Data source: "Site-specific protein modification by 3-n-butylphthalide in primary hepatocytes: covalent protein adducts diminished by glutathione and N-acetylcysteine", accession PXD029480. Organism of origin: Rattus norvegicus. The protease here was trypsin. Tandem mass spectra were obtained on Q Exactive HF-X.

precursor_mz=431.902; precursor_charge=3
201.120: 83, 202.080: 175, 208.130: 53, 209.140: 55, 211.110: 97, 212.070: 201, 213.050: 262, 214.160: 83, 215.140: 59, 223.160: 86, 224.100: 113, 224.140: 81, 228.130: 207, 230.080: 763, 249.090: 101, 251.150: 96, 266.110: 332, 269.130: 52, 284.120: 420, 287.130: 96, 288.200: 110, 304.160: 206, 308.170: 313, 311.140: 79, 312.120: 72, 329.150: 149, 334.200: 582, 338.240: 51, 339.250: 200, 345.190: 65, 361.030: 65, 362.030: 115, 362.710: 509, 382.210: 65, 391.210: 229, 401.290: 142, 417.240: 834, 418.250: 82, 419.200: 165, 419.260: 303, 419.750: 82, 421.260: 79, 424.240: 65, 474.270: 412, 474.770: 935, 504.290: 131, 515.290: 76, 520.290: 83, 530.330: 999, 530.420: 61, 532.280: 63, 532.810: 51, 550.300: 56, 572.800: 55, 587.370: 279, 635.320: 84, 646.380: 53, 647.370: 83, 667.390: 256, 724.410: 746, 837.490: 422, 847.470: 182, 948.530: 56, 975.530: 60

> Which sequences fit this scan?
1. DNVQLGHILER	99%

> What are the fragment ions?
mz,ion
304.16,y2
417.24,y3
530.33,y4
667.39,y5
334.20,y5++
724.41,y6
362.71,y6++
837.49,y7
532.81,y9++
230.08,b2
329.15,b3
287.13,y2-NH3
948.53,y8-NH3
474.27,y8-H2O++
474.77,y8-NH3++
212.07,b2-H2O
213.05,b2-NH3
311.14,b3-H2O
312.12,b3-NH3
202.08,a2
251.15,int HI
308.17,int LGH

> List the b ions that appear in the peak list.
b2 and b3.

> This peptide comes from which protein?
ATP-binding cassette sub-family D member 3 (Abcd3, P16970), residues 547 to 557.

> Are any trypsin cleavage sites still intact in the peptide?
Zero missed sites.